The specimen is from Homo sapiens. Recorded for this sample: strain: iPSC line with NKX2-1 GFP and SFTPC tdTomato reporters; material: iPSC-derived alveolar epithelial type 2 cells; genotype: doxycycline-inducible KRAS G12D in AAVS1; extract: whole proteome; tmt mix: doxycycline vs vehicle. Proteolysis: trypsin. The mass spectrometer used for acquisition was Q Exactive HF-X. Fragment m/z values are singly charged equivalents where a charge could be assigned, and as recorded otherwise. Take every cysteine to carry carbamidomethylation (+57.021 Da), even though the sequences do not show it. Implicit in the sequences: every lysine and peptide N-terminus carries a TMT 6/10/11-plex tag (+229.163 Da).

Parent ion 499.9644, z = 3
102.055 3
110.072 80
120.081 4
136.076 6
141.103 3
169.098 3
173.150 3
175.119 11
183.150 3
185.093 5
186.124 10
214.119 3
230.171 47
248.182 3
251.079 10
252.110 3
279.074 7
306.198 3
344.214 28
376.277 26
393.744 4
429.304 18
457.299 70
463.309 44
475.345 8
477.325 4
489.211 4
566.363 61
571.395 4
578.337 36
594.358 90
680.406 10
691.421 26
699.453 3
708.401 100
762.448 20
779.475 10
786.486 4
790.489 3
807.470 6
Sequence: NLHNVLDSK
Estimated confidence: secure
PTMs: only the fixed ones; Calculated monoisotopic mass: 1496.8717 Da; Explained intensity: 85%; Protein match: Centromere protein F (CENPF, P49454); Position in protein: 681-689; Organism: Homo sapiens; Measured neutral mass: 1496.871 Da; Stretches of unproven order: none
What each peak is: imm H = 110.072, int. NV-CO = 186.124, int. NV = 214.119, tag ion = 230.171, int. HN = 252.110, b1 = 344.214, y1 = 376.277, a2 = 429.304, b2 = 457.299, y2 = 463.309, a3 = 566.363, y3 = 578.337, b3 = 594.358, a4 = 680.406, y4 = 691.421, b4 = 708.401, a5 = 779.475, y5 = 790.489, b5 = 807.470